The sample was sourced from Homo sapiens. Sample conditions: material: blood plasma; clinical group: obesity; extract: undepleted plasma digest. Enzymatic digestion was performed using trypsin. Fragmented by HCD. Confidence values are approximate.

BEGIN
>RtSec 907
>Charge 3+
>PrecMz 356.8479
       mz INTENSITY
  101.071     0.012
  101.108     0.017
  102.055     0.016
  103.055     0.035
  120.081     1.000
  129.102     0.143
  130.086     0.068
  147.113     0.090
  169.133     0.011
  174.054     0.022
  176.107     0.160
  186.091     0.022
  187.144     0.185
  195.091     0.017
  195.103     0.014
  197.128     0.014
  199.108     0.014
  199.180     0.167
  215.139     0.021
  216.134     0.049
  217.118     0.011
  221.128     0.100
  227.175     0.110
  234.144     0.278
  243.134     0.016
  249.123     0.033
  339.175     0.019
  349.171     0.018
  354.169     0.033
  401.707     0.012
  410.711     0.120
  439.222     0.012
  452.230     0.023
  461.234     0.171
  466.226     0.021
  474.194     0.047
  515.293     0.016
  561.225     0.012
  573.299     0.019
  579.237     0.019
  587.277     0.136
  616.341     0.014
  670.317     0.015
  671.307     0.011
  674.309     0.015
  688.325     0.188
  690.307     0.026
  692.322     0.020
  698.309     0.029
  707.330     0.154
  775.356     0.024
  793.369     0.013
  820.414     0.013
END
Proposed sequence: FTISRDDSK (favoured, 70%); or FTISRDN(deam)SK (outside chance, 20%)
The fragments do not clearly separate these candidates.
Measured neutral mass: 1067.522 Da
What each peak is under the best match:
101.108 → immonium K
120.081 → immonium F
129.102 → y1-H2O
130.086 → y1-NH3
147.113 → y1
187.144 → int. TI-CO
197.128 → int. TI-H2O
215.139 → int. TI
216.134 → y2-H2O
217.118 → y2-NH3
221.128 → a2
234.144 → y2
249.123 → b2
349.171 → y3
354.169 → y6^2
401.707 → y7-H2O^2
410.711 → y7^2
452.230 → y8-H2O^2
461.234 → y8^2
474.194 → int. SRDD
690.307 → y6-NH3
707.330 → y6
820.414 → y7